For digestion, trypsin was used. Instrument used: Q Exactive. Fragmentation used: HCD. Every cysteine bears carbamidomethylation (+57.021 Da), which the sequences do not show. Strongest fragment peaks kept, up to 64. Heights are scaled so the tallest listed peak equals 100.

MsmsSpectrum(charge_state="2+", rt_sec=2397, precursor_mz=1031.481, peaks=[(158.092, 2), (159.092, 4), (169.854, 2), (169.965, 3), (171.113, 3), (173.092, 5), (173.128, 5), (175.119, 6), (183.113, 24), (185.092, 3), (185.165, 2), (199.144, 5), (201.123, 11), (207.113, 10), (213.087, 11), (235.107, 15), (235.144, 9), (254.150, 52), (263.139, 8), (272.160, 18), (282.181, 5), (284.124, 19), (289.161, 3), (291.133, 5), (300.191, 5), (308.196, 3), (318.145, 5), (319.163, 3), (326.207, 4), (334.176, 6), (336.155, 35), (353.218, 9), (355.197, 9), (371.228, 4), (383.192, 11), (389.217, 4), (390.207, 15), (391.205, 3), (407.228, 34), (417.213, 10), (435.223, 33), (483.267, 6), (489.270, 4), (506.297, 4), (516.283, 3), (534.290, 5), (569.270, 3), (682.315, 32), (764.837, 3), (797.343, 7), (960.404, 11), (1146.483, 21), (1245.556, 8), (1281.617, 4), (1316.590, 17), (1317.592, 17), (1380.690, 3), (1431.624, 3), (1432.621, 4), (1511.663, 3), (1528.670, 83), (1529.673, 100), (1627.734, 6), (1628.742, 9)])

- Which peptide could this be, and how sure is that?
  VTAYVPDAVWYDYETGGR (99%)

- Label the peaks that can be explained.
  {"y13+ M+1": 1529.673, "y13+": 1528.670, "b3-H2O+": 254.150, "int TAY": 336.155, "a4+": 407.228, "b4+": 435.223, "y6+": 682.315, "b2-H2O+": 183.113, "y9+": 1146.483, "int PDA": 284.124, "b3+": 272.160, "y11+ M+1": 1317.592, "y11+": 1316.590, "int AY": 235.107, "y4+": 390.207, "y8+": 960.404, "b2+": 201.123, "int VPDA": 383.192, "int PD": 213.087, "b4-H2O+": 417.213, "int AY-CO": 207.113, "y14+ M+1": 1628.742, "int YV-CO": 235.144, "y10+": 1245.556, "int YV": 263.139, "y7+": 797.343, "y1+": 175.119, "int AYV": 334.176, "y14+": 1627.734, "b5+": 534.290, "a2+": 173.128, "int TA": 173.092, "int TAY-H2O": 318.145, "immonium W": 159.092, "y12+ M+1": 1432.621, "a5+": 506.297, "y13++": 764.837, "int PD-CO": 185.092, "y12+": 1431.624, "y3+": 289.161, "b5-H2O+": 516.283, "int PDAVW": 569.270, "int AV": 171.113, "y1-NH3+": 158.092}